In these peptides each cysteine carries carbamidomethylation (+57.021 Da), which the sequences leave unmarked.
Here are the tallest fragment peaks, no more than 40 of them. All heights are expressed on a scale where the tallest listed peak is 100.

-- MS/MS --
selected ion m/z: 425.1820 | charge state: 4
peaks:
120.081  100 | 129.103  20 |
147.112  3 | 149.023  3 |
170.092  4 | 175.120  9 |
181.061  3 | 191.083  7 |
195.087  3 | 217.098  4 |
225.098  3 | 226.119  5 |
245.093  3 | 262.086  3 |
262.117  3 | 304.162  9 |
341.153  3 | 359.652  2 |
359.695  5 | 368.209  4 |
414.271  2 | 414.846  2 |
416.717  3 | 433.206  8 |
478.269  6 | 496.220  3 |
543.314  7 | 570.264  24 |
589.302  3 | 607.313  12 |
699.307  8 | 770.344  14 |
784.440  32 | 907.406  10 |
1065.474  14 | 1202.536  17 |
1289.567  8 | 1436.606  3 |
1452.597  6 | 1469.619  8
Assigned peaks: 175.12 = y1 +R, 304.16 = y2 +E, 433.21 = y3 +E, 570.26 = y4 +H, 699.31 = y5 +E, 770.34 = y6 +A, 907.41 = y7 +H, 1065.47 = y9 +GT, 1202.54 = y10 +H, 1289.57 = y11 +S, 1436.61 = y12 +M(+15.99), 262.12 = b2 +FN, 341.15 = y5-H2O²⁺, 496.22 = y8-NH3²⁺, 245.09 = b2-NH3, 195.09 = internal HG, 225.10 = internal SH, 262.09 = internal NM(+15.99), 120.08 = immonium F
Peptide candidates:
1) FNM(+15.99)SHGTHAEHEER: 0.99
Modified residues: oxidation on M3; Formula: C69H100N24O25S; Precursor mass error: -1.4 ppm; Cleavages seen: 11 of 13; From protein: Pyruvate kinase (pyk1, A0ABY3YYB1); Protein positions: 33-46; Taxon: Streptomyces rimosus; Residues the ladder does not order: F1-N2, G6-T7

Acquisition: Organism(s): Streptomyces rimosus subsp. rimosus. Sample details: material: cells. The proteins were cleaved with trypsin. MS used: Q Exactive HF. Fragment m/z values are singly charged equivalents where a charge could be assigned, and as recorded otherwise.